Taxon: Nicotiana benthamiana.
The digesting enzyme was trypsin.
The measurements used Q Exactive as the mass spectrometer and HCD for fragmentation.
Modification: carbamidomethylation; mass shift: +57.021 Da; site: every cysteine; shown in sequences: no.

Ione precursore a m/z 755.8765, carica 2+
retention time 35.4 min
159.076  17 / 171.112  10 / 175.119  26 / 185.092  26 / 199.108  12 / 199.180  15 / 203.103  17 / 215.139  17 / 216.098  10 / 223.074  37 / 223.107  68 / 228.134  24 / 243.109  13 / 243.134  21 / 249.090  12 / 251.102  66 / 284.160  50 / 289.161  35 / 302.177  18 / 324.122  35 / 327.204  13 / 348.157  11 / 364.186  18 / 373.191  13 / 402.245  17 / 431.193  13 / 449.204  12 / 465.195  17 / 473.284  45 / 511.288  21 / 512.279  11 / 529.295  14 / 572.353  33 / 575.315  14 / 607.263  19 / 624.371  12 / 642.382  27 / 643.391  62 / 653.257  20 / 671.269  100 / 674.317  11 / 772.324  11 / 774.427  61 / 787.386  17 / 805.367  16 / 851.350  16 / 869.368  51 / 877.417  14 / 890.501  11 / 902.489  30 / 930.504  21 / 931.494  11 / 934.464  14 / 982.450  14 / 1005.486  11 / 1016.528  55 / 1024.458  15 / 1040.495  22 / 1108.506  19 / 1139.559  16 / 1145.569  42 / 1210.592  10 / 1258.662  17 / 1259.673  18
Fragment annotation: 159.076 (y2-CH4SO); 185.092 (b2-H2O); 203.103 (b2); 223.074 (y2); 284.160 (b3-H2O); 324.122 (y3); 327.204 (internal VIN); 348.157 (internal PSY); 449.204 (internal TPSY); 511.288 (b5-H2O); 512.279 (b5-NH3); 529.295 (b5); 624.371 (b6-H2O); 642.382 (b6); 653.257 (y6-H2O); 671.269 (y6); 772.324 (y7); 805.367 (y8-CH4SO); 851.350 (y8-H2O); 869.368 (y8); 982.450 (y9)
Peptide call: TTVINLPTPSYTM[+15.9949]G - 99%
Mods: oxidation on M13; Theoretical neutral mass: 1509.7385 Da; Mass error: -0.0 ppm; Explained intensity: 34%; Bond coverage: 7 of 13; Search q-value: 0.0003; Measured neutral mass: 1509.738 Da; Residues the ladder does not order: V3-N5, P9-Y11, M13-G14